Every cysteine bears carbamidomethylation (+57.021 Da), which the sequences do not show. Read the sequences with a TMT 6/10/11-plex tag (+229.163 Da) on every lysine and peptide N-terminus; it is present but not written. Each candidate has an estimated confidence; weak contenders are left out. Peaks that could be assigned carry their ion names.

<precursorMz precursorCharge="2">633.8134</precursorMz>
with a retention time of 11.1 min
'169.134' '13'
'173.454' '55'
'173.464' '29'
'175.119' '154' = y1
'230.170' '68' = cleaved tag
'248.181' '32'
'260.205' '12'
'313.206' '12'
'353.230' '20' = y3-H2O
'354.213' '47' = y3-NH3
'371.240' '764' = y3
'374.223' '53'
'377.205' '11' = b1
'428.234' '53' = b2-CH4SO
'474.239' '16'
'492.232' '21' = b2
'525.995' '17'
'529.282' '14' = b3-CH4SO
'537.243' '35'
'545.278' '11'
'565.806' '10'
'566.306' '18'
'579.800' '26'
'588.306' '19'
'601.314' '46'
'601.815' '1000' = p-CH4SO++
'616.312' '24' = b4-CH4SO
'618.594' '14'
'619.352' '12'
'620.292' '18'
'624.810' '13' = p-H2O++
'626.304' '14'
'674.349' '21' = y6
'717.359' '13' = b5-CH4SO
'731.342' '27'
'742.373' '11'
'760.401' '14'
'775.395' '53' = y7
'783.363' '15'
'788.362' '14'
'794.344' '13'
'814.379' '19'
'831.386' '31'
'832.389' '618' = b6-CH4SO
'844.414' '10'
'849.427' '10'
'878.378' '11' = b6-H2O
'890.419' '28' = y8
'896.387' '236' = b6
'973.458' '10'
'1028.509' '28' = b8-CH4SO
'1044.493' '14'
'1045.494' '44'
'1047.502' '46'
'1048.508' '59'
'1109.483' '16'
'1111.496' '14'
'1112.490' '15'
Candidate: M(ox)DTSTDPVR
Reliability: confident, 99%
Modified residues: oxidation on M1
Share of listed intensity explained: 79%
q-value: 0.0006
From protein: A-kinase anchor protein 3 (AKAP3, O75969)
Residues: 32-40
Protein's organism: Homo sapiens
Order not fixed by the main ion series: S4-D6, P7-V8

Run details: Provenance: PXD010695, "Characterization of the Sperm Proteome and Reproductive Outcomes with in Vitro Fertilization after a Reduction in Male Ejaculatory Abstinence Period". In terms of species, the sample is from Homo sapiens. The sample: material: sperm from semen; clinical group: normal. Protease used: trypsin. Measured on Orbitrap Fusion (HCD).